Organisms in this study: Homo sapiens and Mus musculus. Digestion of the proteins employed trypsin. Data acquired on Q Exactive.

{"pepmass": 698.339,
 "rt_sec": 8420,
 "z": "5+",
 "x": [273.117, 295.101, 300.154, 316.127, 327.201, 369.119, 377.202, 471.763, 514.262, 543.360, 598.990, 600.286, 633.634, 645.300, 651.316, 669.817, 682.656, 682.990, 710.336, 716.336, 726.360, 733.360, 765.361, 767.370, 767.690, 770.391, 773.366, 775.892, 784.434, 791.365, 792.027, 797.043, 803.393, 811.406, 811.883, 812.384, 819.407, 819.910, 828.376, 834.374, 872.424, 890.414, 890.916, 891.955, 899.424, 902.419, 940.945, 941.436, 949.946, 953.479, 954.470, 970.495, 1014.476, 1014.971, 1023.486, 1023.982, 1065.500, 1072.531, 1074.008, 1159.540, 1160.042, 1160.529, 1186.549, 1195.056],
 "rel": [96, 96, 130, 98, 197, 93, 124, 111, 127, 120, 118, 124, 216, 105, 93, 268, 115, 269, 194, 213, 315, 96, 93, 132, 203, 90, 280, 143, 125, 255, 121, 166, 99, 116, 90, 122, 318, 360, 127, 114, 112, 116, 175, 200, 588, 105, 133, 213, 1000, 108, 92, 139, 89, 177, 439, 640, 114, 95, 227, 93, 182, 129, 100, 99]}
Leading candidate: LNVQKSNWEAGNTFTC(cam)SVLHEGLHNHHTEK
Probability: 0.99
Also possible: none
Modifications: carbamidomethylation on C16 | Chemical formula: C150H227N47O48S | Calculated mass: 3486.6487 Da | Explained intensity: 74% | Bonds covered: 18 of 29 | Measured neutral mass: 3486.659 Da
Ion assignments:
949.946,y16++
1023.982,y17++ M+1
899.424,y15++
1023.486,y17++
819.910,y14++ M+1
819.407,y14++
726.360,y12++
773.366,y20+++
682.990,y17+++ M+1
669.817,y11++
1074.008,y18++
633.634,y16+++
941.436,y16-NH3++
716.336,y18+++
327.201,b3+
1160.042,y20++ M+1
1014.971,y17-NH3++
890.916,y15-NH3++
797.043,y21+++
775.892,y13++
940.945,y16-H2O++
767.370,y13-NH3++
300.154,internal-EGL
514.262,y4+
784.434,b7+
377.202,y3+
890.414,y15-H2O++
682.656,y17+++
1065.500,y18-NH3++
953.479,b8-NH3+
902.419,y7+
1186.549,y21-NH3++
1195.056,y21++
316.127,internal-WE
273.117,internal-GNT
1072.531,y9+
765.361,y6+
651.316,y5+
1159.540,y20++
1014.476,y17-H2O++